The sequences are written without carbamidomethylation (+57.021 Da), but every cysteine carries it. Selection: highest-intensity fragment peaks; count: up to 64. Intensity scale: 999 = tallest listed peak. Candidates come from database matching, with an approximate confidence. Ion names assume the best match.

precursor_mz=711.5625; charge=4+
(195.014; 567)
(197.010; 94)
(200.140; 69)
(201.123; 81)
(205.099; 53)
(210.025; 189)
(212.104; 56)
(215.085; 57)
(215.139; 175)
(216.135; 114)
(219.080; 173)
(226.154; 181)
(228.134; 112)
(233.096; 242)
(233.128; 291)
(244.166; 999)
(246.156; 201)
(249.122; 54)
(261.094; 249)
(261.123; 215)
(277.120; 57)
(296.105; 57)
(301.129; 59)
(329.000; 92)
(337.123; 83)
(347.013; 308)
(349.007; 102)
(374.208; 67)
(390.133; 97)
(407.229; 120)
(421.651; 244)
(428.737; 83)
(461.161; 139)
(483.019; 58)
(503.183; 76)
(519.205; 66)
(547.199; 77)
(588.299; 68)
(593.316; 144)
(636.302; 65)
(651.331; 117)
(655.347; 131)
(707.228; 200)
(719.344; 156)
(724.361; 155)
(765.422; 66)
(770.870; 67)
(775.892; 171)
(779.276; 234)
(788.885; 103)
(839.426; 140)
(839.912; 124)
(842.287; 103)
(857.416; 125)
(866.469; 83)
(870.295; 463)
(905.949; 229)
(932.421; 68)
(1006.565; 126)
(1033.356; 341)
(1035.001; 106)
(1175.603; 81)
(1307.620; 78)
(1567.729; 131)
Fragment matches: 244.166 y2 +PK; 407.229 y3 +Y; 866.469 y7; 1175.603 y10 +HGD; 588.299 y10^2; 719.344 y12^2 +FD; 775.892 y13^2 +L; 857.416 y14^2 +Y; 905.949 y15^2 +P; 547.199 b4; 707.228 b5 +C; 870.295 b6 +Y; 1033.356 b7 +Y; 226.154 y2-H2O; 219.080 a2; 519.205 a4; 374.208 PYL internal; 461.161 YHC internal; 636.302 PYLFD internal
Match: DMYHCYYPYLFDHGDKMSLYPK [very strong, 99%]
Modifications: only the fixed ones | Chemical formula: C132H179N29O36S3 | Theoretical neutral mass: 2842.2230 Da | Precursor error: -0.7 ppm | Explained intensity: 39% | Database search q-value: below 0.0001

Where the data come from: The study covers Leishmania tarentolae and Trypanosoma cruzi cruzi. Proteins were digested with trypsin. Tandem mass spectra were obtained on Q Exactive by means of HCD fragmentation.